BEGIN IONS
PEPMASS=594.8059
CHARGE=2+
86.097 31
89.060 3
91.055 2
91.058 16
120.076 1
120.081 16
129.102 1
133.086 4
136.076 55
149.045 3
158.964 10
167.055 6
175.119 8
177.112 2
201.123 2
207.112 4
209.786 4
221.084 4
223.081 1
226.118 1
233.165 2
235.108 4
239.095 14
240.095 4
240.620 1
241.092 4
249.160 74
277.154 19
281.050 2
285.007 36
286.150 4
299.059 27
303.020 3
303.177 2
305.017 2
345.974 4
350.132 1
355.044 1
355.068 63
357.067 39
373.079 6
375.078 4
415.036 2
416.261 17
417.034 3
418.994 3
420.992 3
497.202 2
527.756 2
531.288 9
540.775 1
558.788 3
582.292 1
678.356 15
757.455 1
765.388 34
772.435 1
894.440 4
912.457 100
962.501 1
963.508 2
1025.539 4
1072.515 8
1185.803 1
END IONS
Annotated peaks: 175.119: y1 | 303.177: y2 | 416.261: y3 | 531.288: y4 | 678.356: y5 | 765.388: y6 | 912.457: y7 | 1025.539: y8 | 277.154: b2 | 286.150: y2-NH3 | 894.440: y7-H2O | 249.160: a2 | 207.112: FS-CO internal | 235.108: FS internal | 350.132: SFD internal | 497.202: FSFD internal | 86.097: immonium L/I | 120.081: immonium F | 136.076: immonium Y
Call: YIFSFDIQR - almost certain, 99%
Calculated mass: 1187.5975 Da | Precursor mass error: -0.2 ppm | Intensity explained: 57% | Protein match: Neurotransmitter-gated ion-channel transmembrane domain-containing protein (NVIE_021530, A0A060HTK4) | Position in protein: 187-195

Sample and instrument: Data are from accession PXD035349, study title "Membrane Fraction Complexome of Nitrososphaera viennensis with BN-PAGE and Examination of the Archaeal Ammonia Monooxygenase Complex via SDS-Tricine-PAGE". The sample derives from Nitrososphaera viennensis EN76. Recorded for this sample: strain: EN76; material: membrane fraction; medium: freshwater medium with ammonium chloride and pyruvate; setting: continuous bioreactor culture; extract: n-dodecyl-beta-D-maltoside solubilised membrane proteins, gel bands. For digestion, trypsin was used. Tandem mass spectra were obtained on Q Exactive HF. Note that fragments of known charge are reported as if singly charged.